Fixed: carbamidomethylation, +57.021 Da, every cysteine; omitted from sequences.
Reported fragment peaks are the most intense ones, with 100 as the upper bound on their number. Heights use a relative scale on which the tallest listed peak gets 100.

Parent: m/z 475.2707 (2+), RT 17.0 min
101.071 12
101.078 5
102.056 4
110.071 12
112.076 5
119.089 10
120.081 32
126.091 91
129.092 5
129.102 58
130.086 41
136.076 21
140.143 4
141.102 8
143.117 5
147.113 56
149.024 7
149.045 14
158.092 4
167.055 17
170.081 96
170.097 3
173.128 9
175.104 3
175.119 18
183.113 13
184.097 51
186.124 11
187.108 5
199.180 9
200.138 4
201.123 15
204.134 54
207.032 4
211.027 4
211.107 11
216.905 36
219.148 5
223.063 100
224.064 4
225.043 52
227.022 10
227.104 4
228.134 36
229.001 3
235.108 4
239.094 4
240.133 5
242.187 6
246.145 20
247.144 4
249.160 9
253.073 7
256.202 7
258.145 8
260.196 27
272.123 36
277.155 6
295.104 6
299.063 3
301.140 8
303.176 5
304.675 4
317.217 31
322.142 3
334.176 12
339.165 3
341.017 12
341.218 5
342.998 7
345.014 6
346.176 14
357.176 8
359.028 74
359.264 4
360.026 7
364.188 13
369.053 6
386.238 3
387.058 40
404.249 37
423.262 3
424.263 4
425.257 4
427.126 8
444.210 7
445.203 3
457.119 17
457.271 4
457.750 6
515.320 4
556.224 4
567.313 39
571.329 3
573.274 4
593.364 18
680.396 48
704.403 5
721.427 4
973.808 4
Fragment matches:
immonium Q	101.071
immonium F	120.081
y(1)-H2O+	129.102
y(1)-NH3+	130.086
y(1)+	147.113
a(1)+	201.123
y(2)-H2O+	242.187
y(2)+	260.196
b(2)-H2O+	339.165
b(2)+	357.176
y(3)+	359.264
b(3)+	444.210
y(5)+	593.364
y(6)+	721.427
Best candidate: K[+100.0160]QSFVLK (0.90)
Chemical formula: C44H72N10O13; Theoretical neutral mass: 948.5280 Da; Cleavages seen: 6 of 6; Source protein: Rho GDP-dissociation inhibitor 1 (Arhgdia, Q99PT1); Location: 99-105; Measured neutral mass: 948.527 Da; Residues whose order the peaks leave open: none

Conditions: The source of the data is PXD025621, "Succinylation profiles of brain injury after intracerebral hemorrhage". The origin of the sample is Mus musculus. The study asks how lysine succinylation of brain proteins changes after intracerebral hemorrhage in mice. Hemorrhage was induced by collagenase injection into the left striatum, with saline-injected sham controls. Brain tissue was taken 3 days later for label-free quantitative succinylproteomics, with three biological replicates per group. Sample details: strain: C57BL/6; material: brain tissue; treatment: sham (saline injection); time: 3 days after surgery; extract: succinyllysine-enriched peptides. enzyme=trypsin. Acquisition: HCD on Q Exactive HF.